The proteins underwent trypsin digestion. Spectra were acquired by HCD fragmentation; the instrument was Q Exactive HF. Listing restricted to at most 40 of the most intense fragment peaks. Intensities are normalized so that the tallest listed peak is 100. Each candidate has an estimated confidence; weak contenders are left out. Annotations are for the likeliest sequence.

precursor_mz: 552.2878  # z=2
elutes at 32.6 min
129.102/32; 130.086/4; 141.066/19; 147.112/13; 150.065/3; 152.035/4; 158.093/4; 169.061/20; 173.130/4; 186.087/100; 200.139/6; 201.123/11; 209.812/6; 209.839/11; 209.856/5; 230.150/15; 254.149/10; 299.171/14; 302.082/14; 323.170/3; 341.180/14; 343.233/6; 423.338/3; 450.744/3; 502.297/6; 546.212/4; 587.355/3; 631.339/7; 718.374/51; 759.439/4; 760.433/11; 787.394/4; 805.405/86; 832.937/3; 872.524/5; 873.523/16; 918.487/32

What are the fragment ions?
147.112  y1+
502.297  y4+
631.339  y5+
718.374  y6+
805.405  y7+
918.487  y8+
186.087  b2+
299.171  b3+
129.102  y1-H2O+
130.086  y1-NH3+
787.394  y7-H2O+
450.744  y8-H2O++
169.061  b2-NH3+
158.093  a2+
173.130  LS-CO internal
201.123  LS internal

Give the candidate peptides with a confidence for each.
ANLSSENQIK
Confidence in the match: 99%

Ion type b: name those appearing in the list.
b2 and b3.